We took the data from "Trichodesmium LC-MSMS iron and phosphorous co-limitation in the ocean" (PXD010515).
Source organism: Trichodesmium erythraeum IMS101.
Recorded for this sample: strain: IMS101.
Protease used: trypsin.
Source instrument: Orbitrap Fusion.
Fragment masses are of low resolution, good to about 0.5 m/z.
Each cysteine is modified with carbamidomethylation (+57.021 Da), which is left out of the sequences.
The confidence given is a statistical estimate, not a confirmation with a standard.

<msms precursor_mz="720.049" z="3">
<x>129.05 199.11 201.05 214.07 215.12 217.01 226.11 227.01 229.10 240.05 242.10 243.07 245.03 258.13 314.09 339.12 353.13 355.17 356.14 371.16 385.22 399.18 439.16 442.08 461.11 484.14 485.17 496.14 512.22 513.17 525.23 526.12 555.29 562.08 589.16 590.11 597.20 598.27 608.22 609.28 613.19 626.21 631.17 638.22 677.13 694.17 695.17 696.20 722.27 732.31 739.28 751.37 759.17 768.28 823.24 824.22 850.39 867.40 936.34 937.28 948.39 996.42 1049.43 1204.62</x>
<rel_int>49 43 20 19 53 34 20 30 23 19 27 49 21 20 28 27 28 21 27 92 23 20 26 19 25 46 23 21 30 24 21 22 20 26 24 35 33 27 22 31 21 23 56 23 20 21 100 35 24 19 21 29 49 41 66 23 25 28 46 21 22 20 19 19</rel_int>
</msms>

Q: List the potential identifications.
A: IEQILNGVELLLKPTDM[Oxidation]ES (high)

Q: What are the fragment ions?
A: 215.12 -> a2, 217.01 -> y2-H2O, 243.07 -> b2, 353.13 -> b3-H2O, 371.16 -> b3, 484.14 -> b4, 525.23 -> y9++, 555.29 -> b10++, 597.20 -> b5, 677.13 -> y6-H2O, 695.17 -> y6, 696.20 -> y6 iso1, 732.31 -> b13++, 751.37 -> b7-NH3, 768.28 -> b7, 823.24 -> y7, 824.22 -> y7 iso1, 850.39 -> b8-NH3, 867.40 -> b8, 936.34 -> y8, 937.28 -> y8 iso1, 996.42 -> b9, 1049.43 -> y9, 1204.62 -> b11-H2O

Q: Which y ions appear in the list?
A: y6, y7, y8 and y9.

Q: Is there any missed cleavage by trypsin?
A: No missed sites.